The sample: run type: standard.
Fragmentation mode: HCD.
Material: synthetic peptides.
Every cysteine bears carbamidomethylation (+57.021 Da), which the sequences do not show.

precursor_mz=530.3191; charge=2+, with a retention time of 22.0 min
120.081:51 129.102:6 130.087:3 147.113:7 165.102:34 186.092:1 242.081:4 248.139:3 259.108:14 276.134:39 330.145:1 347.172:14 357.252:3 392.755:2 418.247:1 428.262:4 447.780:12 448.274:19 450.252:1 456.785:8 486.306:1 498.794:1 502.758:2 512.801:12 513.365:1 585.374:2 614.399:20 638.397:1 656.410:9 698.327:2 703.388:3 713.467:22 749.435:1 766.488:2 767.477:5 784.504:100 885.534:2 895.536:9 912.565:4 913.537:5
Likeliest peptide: FQAVTRPIK
How sure: confident, 99%
Monoisotopic mass: 1058.6237 Da
Precursor mass error: -0.0 ppm
Residues whose order the peaks leave open: T5-R6, P7-I8
Assigned peaks: {"120.081": "F immonium", "129.102": "y1-H2O", "130.087": "y1-NH3", "147.113": "y1", "248.139": "a2", "259.108": "b2-NH3", "276.134": "b2", "330.145": "b3-NH3", "347.172": "b3", "357.252": "y3", "392.755": "y7²⁺", "428.262": "internal AVTR", "447.780": "y8-H2O²⁺", "448.274": "y8-NH3²⁺", "456.785": "y8²⁺", "614.399": "y5", "703.388": "b6", "713.467": "y6", "766.488": "y7-H2O", "767.477": "y7-NH3", "784.504": "y7", "895.536": "y8-NH3", "912.565": "y8"}